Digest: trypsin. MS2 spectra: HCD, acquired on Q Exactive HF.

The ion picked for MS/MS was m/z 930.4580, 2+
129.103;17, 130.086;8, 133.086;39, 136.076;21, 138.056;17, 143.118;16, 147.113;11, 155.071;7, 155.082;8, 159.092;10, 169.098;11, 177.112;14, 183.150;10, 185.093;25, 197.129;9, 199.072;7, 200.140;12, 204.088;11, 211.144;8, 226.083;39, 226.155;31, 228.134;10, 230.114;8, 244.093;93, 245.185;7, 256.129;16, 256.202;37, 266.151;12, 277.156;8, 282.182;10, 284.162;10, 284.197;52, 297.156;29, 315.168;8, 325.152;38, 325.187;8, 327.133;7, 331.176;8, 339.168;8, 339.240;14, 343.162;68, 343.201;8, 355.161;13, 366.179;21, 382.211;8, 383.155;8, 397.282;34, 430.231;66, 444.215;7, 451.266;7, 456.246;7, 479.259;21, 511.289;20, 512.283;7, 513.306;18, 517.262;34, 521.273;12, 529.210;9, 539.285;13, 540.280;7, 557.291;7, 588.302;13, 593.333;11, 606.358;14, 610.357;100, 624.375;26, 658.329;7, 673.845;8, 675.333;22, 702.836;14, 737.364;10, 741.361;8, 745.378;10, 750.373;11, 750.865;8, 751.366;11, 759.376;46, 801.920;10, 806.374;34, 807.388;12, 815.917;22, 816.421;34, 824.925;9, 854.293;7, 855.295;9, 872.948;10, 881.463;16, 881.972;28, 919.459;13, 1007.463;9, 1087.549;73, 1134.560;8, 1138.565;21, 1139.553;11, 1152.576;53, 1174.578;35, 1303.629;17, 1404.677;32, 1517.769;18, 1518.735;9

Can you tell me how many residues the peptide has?
18 residues.

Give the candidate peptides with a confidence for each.
ENVLTQ[Deamidated]SPAIMSASPGEK - confident, 99%

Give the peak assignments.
[(129.103, "y1-H2O"), (130.086, "y1-NH3"), (147.113, "y1"), (226.083, "b2-H2O"), (244.093, "b2"), (256.129, "internal SPA"), (282.182, "internal PAI"), (315.168, "a3"), (325.152, "b3-H2O"), (343.162, "b3"), (430.231, "y4"), (456.246, "b4"), (517.262, "y5"), (539.285, "b5-H2O"), (557.291, "b5"), (588.302, "y6"), (675.333, "y7"), (702.836, "y14++"), (750.373, "y15-H2O++"), (750.865, "y15-NH3++"), (751.366, "y15-NH3++ isotope"), (759.376, "y15++"), (806.374, "y8"), (919.459, "y9"), (1087.549, "y11"), (1174.578, "y12"), (1303.629, "y13"), (1404.677, "y14"), (1517.769, "y15")]

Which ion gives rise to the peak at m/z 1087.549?
That's y11 at m/z 1087.549, in other words the last 11 residues (PAIMSASPGEK), charge 1+.

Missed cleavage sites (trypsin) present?
None present.

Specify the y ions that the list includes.
y1, y4, y5, y6, y7, y8, y9, y11, y12, y13, y14 and y15.

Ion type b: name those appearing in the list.
b2, b3, b4 and b5.